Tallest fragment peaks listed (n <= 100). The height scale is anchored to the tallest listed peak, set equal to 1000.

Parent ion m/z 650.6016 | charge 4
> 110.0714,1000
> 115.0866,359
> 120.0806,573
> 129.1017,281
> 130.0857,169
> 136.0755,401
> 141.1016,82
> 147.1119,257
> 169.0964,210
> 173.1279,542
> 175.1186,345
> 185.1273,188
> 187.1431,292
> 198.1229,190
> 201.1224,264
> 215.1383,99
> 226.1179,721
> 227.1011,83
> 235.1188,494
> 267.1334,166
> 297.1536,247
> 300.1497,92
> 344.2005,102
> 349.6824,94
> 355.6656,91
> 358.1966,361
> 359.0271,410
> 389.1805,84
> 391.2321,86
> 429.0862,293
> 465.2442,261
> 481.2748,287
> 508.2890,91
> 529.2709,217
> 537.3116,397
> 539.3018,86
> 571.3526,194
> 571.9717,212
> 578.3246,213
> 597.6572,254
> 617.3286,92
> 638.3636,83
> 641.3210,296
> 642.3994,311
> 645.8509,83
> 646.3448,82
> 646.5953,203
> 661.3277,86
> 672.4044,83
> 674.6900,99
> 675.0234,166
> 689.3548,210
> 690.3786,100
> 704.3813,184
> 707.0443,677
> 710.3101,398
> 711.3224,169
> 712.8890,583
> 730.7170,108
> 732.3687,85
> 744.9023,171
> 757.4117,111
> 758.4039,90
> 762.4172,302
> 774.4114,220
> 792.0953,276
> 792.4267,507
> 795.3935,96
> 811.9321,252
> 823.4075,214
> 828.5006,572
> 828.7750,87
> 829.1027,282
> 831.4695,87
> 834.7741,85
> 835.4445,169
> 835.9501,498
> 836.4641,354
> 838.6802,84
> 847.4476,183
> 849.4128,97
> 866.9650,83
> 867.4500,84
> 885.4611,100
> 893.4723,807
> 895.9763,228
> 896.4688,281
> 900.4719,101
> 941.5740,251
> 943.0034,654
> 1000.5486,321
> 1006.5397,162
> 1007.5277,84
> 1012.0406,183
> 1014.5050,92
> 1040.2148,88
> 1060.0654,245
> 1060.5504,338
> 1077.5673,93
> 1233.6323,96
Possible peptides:
1) PQALAPHVDFVGGLHRFPPTSSLR [99%]
Formula: C119H183N35O31; Calculated monoisotopic mass: 2598.3819 Da; Precursor mass error: -1.8 ppm; Bonds covered: 13 of 23; Precursor neutral mass: 2598.377 Da; Order not shown by the fragments: G12-F17, P18-L23
Fragment annotation: [(110.0714, "H immonium"), (120.0806, "F immonium"), (175.1186, "y1"), (198.1229, "a2"), (226.1179, "b2"), (297.1536, "b3"), (349.6824, "b7-NH3^2"), (358.1966, "b7^2"), (465.2442, "b9^2"), (481.2748, "b5"), (578.3246, "b6"), (646.3448, "precursor-NH3^4"), (646.5953, "precursor-NH3^4+i"), (674.6900, "y18^3"), (675.0234, "y18^3+i"), (704.3813, "y13-NH3^2"), (707.0443, "y19^3"), (712.8890, "y13^2"), (730.7170, "y20^3"), (757.4117, "y7"), (762.4172, "y14^2"), (792.0953, "y22^3"), (792.4267, "y22^3+i"), (834.7741, "y23^3"), (835.9501, "y15^2"), (893.4723, "y16^2"), (943.0034, "y17^2"), (1060.0654, "y19^2"), (1060.5504, "b20-H2O^2")]

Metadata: Sampled organism(s): Homo sapiens. Frag. method: HCD.